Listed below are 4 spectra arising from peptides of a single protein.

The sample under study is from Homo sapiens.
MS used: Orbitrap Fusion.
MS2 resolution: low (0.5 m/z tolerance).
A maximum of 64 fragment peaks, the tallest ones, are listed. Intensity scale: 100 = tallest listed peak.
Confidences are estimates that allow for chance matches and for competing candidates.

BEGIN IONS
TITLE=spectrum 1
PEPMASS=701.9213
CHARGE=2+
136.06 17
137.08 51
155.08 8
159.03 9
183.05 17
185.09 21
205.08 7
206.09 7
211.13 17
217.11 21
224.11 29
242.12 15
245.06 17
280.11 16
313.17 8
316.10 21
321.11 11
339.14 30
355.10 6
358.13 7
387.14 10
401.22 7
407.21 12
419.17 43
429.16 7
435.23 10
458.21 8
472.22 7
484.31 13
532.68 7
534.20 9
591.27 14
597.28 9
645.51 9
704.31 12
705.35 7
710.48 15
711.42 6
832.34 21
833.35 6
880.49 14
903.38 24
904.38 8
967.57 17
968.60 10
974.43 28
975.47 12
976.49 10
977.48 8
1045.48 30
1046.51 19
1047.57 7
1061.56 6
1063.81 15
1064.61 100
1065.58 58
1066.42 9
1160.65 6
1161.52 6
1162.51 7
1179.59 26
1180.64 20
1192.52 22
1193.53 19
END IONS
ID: SK(+8.01)DPSGLLISVIR(+10.01)
Probability: 99%
Alternative assignments: none found
Peak identities:
185.09: y1
224.11: b2
280.11: y2-H2O
321.11: b3-H2O
339.14: b3
419.17: b4-NH3
484.31: y4
532.68: y10++
597.28: y5
710.48: y6
711.42: y6 iso1
880.49: y8
967.57: y9
968.60: y9 iso1
1064.61: y10
1065.58: y10 iso1
1179.59: y11
1180.64: y11 iso1

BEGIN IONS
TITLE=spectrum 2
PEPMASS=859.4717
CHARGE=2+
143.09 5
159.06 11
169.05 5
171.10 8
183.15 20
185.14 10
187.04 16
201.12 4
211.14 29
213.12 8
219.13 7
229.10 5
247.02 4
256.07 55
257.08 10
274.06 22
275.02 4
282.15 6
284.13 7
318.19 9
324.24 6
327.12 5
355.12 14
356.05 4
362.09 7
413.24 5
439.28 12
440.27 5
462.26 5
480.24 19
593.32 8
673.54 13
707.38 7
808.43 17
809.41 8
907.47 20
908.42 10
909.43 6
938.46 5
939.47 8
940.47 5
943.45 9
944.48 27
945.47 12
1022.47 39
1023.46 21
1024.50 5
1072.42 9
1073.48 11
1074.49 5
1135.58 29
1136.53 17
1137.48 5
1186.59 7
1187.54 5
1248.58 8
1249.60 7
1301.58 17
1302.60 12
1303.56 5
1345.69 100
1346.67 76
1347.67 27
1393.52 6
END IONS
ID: DASVPLIDVTNLPTPR(+10.01)
Probability: 99%
Alternative assignments: none found
Peak identities:
159.06: a2
169.05: b2-H2O
185.14: y1
187.04: b2
256.07: b3-H2O
274.06: b3
282.15: y2
355.12: b4-H2O
356.05: b4-H2O iso1
462.26: y4-H2O
480.24: y4
593.32: y5
673.54: y12++
707.38: y6
808.43: y7
809.41: y7 iso1
907.47: y8
908.42: y8 iso1
1022.47: y9
1023.46: y9 iso1
1135.58: y10
1136.53: y10 iso1
1248.58: y11
1249.60: y11 iso1
1345.69: y12
1346.67: y12 iso1

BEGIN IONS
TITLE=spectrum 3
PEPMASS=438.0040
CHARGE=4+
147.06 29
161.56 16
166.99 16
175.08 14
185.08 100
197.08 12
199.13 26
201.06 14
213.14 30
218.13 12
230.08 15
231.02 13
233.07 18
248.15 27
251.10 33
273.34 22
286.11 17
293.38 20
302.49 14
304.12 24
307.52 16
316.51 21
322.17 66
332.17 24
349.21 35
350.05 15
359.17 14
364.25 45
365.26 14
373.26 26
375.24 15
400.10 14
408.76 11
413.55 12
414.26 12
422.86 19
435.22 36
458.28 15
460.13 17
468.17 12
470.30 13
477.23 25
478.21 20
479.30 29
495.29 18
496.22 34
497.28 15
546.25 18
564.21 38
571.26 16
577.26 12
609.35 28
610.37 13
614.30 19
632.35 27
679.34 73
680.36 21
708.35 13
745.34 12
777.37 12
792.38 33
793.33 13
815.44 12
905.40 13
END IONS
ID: K(+8.01)MNLHLVLIDELHR(+10.01)
Probability: 99%
Alternative assignments: none found
Peak identities:
161.56: y2++
185.08: y1
218.13: y3++
248.15: b4++
251.10: b2-NH3
304.12: y2-H2O
322.17: y2
373.26: b6++ or y9+++
422.86: b7++
435.22: y3
477.23: b4-H2O
479.30: b8++
495.29: b4
546.25: y4-H2O
564.21: y4
614.30: b5-H2O
632.35: b5
679.34: y5
680.36: y5 iso1
745.34: b6
792.38: y6
793.33: y6 iso1
905.40: y7

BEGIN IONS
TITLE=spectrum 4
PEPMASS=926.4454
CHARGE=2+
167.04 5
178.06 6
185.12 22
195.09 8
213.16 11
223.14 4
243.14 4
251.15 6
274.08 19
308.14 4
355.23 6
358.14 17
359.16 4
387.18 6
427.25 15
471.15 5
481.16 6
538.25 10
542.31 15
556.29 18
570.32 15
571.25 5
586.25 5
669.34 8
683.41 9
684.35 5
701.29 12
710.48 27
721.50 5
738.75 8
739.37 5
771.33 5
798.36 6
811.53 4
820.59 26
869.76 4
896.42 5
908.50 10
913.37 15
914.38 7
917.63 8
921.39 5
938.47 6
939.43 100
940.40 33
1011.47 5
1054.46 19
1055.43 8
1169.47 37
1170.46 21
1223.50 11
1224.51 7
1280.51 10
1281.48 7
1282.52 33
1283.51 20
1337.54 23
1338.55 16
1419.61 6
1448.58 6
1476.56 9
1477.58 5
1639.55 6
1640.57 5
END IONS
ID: SGELQGGPDDNLIEGGGTK(+8.01)
Probability: 99%
Alternative assignments: none found
Peak identities:
274.08: b3
387.18: b4
427.25: y5
538.25: y6-H2O
556.29: y6
669.34: y7
896.42: y9
917.63: precursor-H2O++
938.47: b10-H2O
939.43: b10-NH3
940.40: b10-NH3 iso1
1011.47: y10
1223.50: y12
1224.51: y12 iso1
1280.51: y13
1281.48: y13 iso1
1337.54: y14
1338.55: y14 iso1
1448.58: y15-NH3

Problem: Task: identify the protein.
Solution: Exocyst complex component 4 (EXOC4, Q96A65).

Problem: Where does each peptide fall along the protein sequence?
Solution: SKDPSGLLISVIR (17-29), KMNLHLVLIDELHR (185-198), DASVPLIDVTNLPTPR (224-239), SGELQGGPDDNLIEGGGTK (468-486).

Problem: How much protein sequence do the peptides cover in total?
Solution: They cover 6% of the protein, 62 of its 974 residues.